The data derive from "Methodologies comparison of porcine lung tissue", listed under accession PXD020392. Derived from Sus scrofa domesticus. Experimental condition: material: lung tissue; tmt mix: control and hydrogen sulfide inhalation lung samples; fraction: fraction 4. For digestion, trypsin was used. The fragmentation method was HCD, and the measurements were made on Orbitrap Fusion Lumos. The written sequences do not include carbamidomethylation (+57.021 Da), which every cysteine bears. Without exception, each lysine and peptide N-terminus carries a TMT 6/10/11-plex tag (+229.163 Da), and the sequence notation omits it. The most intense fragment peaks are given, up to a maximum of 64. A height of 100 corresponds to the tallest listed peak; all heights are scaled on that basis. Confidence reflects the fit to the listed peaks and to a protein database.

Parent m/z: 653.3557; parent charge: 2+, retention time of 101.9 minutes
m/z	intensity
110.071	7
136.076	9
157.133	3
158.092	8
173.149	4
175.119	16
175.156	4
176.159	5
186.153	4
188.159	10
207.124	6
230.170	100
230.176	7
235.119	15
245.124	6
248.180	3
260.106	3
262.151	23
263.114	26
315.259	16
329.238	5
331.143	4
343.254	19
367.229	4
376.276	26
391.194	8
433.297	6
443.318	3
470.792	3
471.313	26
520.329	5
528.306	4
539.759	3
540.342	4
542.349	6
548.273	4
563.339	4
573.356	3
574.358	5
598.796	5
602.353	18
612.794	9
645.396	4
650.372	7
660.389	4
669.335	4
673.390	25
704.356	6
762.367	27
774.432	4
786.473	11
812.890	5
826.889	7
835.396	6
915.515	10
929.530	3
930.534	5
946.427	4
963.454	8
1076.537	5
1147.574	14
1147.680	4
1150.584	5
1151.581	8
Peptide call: LQMAIEESR
Reliability: 0.75
Other candidates: LQMALEESR (0.20)
Mass alone cannot separate the I and L versions.
Labelled peaks under the best match: 158.092 y1-NH3, 175.119 y1, 230.170 intact tag, 245.124 y2-NH3, 262.151 y2, 315.259 a1, 331.143 int. QMA, 343.254 b1, 391.194 y3, 443.318 a2, 471.313 b2, 574.358 a3, 602.353 b3, 645.396 a4, 673.390 b4, 704.356 y6, 786.473 b5, 835.396 y7, 915.515 b6, 946.427 y8-NH3, 963.454 y8